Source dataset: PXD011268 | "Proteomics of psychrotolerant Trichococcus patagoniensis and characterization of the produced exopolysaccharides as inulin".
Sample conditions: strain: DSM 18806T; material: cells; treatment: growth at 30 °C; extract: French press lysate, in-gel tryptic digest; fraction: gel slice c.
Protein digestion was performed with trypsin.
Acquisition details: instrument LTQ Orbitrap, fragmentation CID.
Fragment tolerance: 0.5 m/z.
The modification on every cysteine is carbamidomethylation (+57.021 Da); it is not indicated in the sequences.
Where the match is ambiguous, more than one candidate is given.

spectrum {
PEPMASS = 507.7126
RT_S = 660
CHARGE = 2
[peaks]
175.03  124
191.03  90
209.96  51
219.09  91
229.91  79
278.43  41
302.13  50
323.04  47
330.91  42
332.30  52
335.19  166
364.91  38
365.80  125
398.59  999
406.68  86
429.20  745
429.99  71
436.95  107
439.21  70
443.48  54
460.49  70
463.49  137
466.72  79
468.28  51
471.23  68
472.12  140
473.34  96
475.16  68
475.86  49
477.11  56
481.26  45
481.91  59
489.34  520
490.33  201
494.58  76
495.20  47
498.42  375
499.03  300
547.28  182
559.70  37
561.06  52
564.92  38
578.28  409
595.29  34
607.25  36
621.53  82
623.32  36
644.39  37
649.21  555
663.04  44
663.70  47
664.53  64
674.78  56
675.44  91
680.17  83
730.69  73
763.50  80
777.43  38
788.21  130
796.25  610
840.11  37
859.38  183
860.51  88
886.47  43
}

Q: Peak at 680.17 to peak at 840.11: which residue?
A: The distance between the peaks is 159.94, which fits the residue mass of cysteine (C) with carbamidomethylation, 160.03.

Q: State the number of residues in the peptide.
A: It has 8 residues.

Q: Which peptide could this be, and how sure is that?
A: AFM[Oxidation]ADQCR
Match confidence: very strong, 99%
Other candidates: none

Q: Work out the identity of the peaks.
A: 175.03 = y1 | 191.03 = a2 | 219.09 = b2 | 335.19 = y2 | 398.59 = y6²⁺ | 436.95 = b4 | 472.12 = y7²⁺ | 498.42 = precursor-H2O²⁺ | 561.06 = y4-NH3 | 578.28 = y4 | 649.21 = y5 | 680.17 = b6 | 796.25 = y6 | 840.11 = b7

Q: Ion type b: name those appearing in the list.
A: b2, b4, b6 and b7.